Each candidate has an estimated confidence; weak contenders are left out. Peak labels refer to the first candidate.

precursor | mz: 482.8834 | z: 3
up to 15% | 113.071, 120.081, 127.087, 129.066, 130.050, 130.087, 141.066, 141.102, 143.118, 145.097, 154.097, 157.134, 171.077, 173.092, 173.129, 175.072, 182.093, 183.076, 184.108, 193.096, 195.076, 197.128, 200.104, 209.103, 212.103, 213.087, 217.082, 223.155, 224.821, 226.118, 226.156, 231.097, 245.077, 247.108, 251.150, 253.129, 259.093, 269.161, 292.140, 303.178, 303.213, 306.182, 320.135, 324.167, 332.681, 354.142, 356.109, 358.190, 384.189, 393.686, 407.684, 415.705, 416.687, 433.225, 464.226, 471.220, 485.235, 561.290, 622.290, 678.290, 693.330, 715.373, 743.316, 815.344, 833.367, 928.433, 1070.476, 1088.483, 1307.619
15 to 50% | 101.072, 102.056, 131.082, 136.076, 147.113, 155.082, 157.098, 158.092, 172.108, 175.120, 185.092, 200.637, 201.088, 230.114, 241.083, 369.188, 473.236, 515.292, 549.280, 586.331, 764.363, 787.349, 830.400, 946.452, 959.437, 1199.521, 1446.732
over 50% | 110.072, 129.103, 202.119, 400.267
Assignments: 175.120 = y1 +R; 303.213 = y2 +K; 400.267 = y3 +P; 200.637 = y3(2+); 515.292 = y4 +D; 586.331 = y5 +A; 715.373 = y6 +E; 358.190 = y6(2+); 830.400 = y7 +D; 415.705 = y7(2+); 959.437 = y8 +E; 1088.483 = y9 +E; 230.114 = b2 +[+57.0215]-TA; 158.092 = y1-NH3; 471.220 = y8-H2O(2+); 1070.476 = y9-H2O; 1199.521 = y10-H2O; 212.103 = b2-H2O; 131.082 = a1; 202.119 = a2; 102.056 = Imm-E
Possible sequences:
1. [+57.0215]-TAEEEDEADPKR: medium, 65%
2. something else: very low, 35%
Observed mass: 1445.628 Da

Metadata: Derived from Mus musculus. The sample: strain: NOD; material: pancreatic islets. The proteins had been digested by trypsin. The peptides were measured on timsTOF. Peaks come from MaxQuant's processed lists, in which most multiply charged fragments are given as 1+.